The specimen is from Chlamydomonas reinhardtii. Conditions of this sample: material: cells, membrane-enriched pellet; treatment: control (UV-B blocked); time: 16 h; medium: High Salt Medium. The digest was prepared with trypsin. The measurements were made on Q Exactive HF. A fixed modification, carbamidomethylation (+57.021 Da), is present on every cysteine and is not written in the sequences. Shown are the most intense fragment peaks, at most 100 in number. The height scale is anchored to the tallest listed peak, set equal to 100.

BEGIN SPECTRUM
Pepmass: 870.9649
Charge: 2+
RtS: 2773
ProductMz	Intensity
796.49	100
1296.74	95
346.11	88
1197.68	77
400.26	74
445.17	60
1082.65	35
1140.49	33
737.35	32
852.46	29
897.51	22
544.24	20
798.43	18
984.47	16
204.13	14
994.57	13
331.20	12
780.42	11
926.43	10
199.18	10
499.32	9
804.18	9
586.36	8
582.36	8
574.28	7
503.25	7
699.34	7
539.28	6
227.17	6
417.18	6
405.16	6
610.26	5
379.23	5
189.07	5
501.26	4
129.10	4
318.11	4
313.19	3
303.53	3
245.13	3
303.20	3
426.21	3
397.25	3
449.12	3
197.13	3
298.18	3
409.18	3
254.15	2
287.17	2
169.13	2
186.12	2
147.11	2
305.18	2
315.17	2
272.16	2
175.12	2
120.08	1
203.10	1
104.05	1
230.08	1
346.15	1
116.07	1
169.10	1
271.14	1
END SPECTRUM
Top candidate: [+27.9949]-GMEVVDTGKPLSVPVGK
Chance of being right: 85%
PTMs: formylation on the N-terminus | Monoisotopic mass: 1739.9128 Da | Mass error: +1.4 ppm | Intensity explained: 56% | Cleavages seen: 11 of 16
Annotated peaks: imm. M = 104.05, y(1)-H2O = 129.10, y(1) = 147.11, VP-CO internal = 169.13, y(2)-H2O = 186.12, a(2) = 189.07, VP internal = 197.13, y(2) = 204.13, PVG internal = 254.15, TGK internal = 287.17, PLS internal = 298.18, y(3) = 303.20, a(3) = 318.11, b(3) = 346.11, y(4) = 400.26, a(4) = 417.18, b(4) = 445.17, y(5) = 499.32, b(5) = 544.24, y(6) = 586.36, y(8) = 796.49, y(11) = 1082.65, y(12) = 1197.68